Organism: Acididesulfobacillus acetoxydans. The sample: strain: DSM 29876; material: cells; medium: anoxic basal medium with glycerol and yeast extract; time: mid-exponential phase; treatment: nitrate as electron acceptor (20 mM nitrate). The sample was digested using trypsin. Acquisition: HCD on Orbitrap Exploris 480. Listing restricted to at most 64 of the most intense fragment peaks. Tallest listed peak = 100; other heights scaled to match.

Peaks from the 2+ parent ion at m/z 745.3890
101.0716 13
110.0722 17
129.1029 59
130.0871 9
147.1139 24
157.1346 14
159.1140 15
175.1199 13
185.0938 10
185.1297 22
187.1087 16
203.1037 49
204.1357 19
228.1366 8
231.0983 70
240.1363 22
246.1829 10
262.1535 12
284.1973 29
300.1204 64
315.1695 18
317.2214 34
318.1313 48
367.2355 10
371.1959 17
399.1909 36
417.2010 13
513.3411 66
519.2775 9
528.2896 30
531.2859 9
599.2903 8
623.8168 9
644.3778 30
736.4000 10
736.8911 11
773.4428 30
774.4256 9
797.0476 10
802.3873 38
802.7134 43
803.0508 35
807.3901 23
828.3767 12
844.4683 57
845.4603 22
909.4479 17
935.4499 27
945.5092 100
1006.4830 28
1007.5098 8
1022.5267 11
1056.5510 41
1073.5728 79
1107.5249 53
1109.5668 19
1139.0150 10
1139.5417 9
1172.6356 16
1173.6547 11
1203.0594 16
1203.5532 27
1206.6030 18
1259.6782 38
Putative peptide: TESVQTAEMPVAVK - near certain, 99%
Mods: none
Elemental formula: C63H108N16O23S
Theoretical neutral mass: 1488.7494 Da
Explained intensity: 60%
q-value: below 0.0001
Protein: Isoleucine--tRNA ligase (ileS, A0A8S0W560)
Position in protein: 776-789
Taxon: Acididesulfobacillus acetoxydans
Precursor neutral mass: 1488.763 Da
Residues whose order the peaks leave open: T1-E2, P10-V11
Assignments: [(147.1139, "y1"), (246.1829, "y2"), (317.2214, "y3"), (513.3411, "y5"), (644.3778, "y6"), (773.4428, "y7"), (844.4683, "y8"), (945.5092, "y9"), (1073.5728, "y10"), (1172.6356, "y11"), (1259.6782, "y12"), (231.0983, "b2"), (318.1313, "b3"), (417.2010, "b4"), (129.1029, "y1-H2O"), (130.0871, "y1-NH3"), (1056.5510, "y10-NH3"), (528.2896, "y10-H2O^2+"), (300.1204, "b3-H2O"), (399.1909, "b4-H2O"), (828.3767, "b8-H2O"), (203.1037, "a2"), (159.1140, "int SV-CO"), (187.1087, "int SV"), (228.1366, "int VQ"), (315.1695, "int SVQ"), (367.2355, "int PVAV"), (101.0716, "imm Q")]
Apparently also in the isolation window: ALVVTAQSDETISR, 2+, precursor 745.40. Ions: y1 175.1199, b2 185.1297, y2 262.1535, b3 284.1973, y7 807.3901, y8 935.4499, y9 1006.4830, y11 1206.6030